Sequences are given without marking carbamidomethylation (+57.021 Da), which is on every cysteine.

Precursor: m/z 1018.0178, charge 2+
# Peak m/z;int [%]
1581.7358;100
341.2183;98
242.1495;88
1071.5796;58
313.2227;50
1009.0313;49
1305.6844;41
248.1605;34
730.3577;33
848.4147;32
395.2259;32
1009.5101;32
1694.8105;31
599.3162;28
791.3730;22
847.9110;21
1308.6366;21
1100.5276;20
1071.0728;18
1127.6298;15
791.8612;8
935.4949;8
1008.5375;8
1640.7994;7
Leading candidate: AGLVIGTDHAAEAVMGFFTK
How sure: 0.90
Theoretical neutral mass: 2034.0244 Da
Backbone bonds with an ion: 9 of 19
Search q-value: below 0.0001
Residues the ladder does not order: A1-L3, G6-D8, H9-A10, A11-V14, G16-F17, T19-K20
Identified fragments: 1581.7358 y15, 341.2183 b4, 242.1495 b3, 313.2227 a4, 1305.6844 b14, 248.1605 y2, 730.3577 y6, 848.4147 y16 2+ isotope, 395.2259 y3, 1009.5101 prec-NH3 2+, 1694.8105 y16, 599.3162 y5, 791.3730 y15 2+, 847.9110 y16 2+, 1308.6366 y12, 1100.5276 y10, 935.4949 b10, 1640.7994 b17

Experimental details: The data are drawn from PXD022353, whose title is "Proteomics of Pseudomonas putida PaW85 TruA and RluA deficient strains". The specimen is from Pseudomonas putida KT2440. Conditions of this sample: strain: PaW85 (KT2440 isogenic); material: whole cells; genotype: rluA deletion; medium: M9 glucose + casamino acids; time: mid-log phase. Proteolysis was carried out with trypsin. Analysis was carried out on LTQ Orbitrap XL.